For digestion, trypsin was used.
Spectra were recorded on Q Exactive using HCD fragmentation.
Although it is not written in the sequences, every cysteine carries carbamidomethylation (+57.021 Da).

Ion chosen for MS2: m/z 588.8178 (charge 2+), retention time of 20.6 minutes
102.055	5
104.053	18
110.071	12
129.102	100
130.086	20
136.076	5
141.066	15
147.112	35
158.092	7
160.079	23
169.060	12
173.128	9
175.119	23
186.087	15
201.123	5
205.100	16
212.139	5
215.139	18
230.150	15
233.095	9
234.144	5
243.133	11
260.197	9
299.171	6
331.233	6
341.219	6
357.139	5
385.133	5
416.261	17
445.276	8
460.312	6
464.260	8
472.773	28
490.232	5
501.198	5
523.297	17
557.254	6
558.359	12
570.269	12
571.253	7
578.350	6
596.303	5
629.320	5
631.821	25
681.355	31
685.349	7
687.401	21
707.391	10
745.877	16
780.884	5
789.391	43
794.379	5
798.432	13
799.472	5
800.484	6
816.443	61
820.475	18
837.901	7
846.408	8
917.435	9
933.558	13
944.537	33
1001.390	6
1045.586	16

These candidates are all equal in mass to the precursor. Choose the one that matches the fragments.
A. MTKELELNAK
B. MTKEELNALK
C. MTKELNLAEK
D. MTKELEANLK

Option B, MTKEELNALK.

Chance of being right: 99%
Peak assignments:
102.055 immonium E
104.053 immonium M
129.102 y1-H2O
130.086 y1-NH3
147.112 y1
205.100 a2
233.095 b2
260.197 y2
299.171 internal LNA
331.233 y3
445.276 y4
464.260 y8-NH3++
472.773 y8++
490.232 b4
523.297 y9++
558.359 y5
687.401 y6
798.432 y7-H2O
816.443 y7
846.408 b7
917.435 b8
944.537 y8
1045.586 y9